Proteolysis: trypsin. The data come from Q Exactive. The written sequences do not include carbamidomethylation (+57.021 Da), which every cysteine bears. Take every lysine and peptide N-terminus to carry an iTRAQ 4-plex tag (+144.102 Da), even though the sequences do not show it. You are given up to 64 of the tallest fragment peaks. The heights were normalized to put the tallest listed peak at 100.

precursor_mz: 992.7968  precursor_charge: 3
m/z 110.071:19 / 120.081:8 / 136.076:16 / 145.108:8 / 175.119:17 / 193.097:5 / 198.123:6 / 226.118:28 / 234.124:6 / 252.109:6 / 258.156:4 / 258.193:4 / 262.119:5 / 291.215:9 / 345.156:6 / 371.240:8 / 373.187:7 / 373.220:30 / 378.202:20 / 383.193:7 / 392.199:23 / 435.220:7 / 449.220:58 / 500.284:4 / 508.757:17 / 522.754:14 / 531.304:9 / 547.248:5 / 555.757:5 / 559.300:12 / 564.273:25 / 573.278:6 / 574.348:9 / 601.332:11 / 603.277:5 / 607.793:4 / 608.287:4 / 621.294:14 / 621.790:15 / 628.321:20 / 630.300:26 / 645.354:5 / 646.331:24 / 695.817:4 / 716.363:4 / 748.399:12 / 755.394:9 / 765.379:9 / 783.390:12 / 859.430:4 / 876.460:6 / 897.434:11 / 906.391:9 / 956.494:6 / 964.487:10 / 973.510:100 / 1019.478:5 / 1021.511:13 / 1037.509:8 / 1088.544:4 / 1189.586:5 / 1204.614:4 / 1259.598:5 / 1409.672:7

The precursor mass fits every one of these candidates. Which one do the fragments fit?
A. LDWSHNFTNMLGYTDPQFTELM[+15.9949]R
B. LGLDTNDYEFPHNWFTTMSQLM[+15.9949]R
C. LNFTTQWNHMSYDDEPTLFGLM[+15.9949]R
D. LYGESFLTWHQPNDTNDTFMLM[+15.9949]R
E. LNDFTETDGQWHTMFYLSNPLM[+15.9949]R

LDWSHNFTNMLGYTDPQFTELM[+15.9949]R, listed as A. The b and y ions that match come to 15 for A, 3 for B, 2 for C, 3 for D and 3 for E.

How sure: probable
Alternative assignments: LDWSHNFTNM[+15.9949]LGYTDPQFTELMR [outside chance]
Explained peaks for the leading candidate:
110.071,H immonium
120.081,F immonium
136.076,Y immonium
145.108,whole tag
175.119,y1
198.123,internal PQ-CO
226.118,internal PQ
234.124,internal NF-CO
252.109,internal HN
258.156,y2-CH4SO
258.193,b1
262.119,internal NF
371.240,y3-CH4SO
373.187,internal PQF
373.220,b2
383.193,b5-H2O++
392.199,b5++
435.220,internal LGYT
449.220,b6++
500.284,y4-CH4SO
522.754,b7++
531.304,a3
559.300,b3
573.278,b8++
601.332,y5-CH4SO
603.277,internal PQFTE
621.294,b9-H2O++
621.790,b9-NH3++
628.321,b4-H2O
630.300,b9++
646.331,b4
695.817,b10++
716.363,internal PQFTEL
748.399,y6-CH4SO
755.394,a5
765.379,b5-H2O
783.390,b5
876.460,y7-CH4SO
897.434,b6
973.510,y8-CH4SO
1037.509,y8
1189.586,y10-CH4SO
1259.598,b9
1409.672,y12-CH4SO